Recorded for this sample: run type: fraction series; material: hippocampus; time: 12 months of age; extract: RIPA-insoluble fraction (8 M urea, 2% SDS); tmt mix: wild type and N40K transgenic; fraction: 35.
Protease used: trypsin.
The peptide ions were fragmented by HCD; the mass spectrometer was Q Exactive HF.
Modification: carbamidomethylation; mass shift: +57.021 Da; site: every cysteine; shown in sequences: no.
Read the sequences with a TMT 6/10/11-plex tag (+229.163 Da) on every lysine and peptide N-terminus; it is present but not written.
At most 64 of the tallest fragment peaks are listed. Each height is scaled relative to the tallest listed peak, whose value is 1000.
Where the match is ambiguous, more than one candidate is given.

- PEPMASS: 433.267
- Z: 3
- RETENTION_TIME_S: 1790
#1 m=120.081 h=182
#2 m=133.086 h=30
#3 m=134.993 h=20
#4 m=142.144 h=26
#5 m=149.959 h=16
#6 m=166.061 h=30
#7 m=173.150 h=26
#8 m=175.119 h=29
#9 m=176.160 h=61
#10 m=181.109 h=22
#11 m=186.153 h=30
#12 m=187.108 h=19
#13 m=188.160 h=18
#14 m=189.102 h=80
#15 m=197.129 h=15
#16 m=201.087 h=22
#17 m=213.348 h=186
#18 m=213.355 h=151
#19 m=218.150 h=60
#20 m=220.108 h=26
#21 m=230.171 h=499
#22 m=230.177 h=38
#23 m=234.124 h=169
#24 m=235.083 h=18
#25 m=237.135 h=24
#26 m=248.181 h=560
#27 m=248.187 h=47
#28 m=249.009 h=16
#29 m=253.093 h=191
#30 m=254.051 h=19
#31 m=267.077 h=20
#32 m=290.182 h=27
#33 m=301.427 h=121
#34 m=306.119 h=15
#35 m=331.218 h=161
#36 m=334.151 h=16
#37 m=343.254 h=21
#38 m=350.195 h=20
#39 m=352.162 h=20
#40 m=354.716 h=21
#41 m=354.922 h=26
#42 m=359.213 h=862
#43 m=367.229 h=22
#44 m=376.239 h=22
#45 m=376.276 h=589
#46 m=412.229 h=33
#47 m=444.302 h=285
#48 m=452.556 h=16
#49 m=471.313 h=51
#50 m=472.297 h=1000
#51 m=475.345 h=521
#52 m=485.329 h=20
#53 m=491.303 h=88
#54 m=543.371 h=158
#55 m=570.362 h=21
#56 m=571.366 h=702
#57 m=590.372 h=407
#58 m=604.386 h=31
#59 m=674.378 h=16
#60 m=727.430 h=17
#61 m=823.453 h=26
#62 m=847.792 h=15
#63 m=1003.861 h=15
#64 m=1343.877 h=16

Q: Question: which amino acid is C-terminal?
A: The residue is lysine (K).

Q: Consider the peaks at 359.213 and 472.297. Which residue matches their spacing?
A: Taking the difference yields 113.084, in agreement with leucine or isoleucine (L/I), residue mass 113.084.

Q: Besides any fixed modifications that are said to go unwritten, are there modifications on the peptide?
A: Modifications to report: none.

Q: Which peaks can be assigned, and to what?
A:
376.276	y1 +K
475.345	y2 +V
590.372	y3 +D
727.430	y4 +H
359.213	b1 +E
472.297	b2 +I
571.366	b3 +V
354.716	b4^2 +H
823.453	b5 +D
412.229	b5^2
331.218	a1
444.302	a2
543.371	a3
237.135	int VH
253.093	int HD
352.162	int VHD
230.171	intact tag

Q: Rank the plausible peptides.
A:
- EIVHDVK: 99%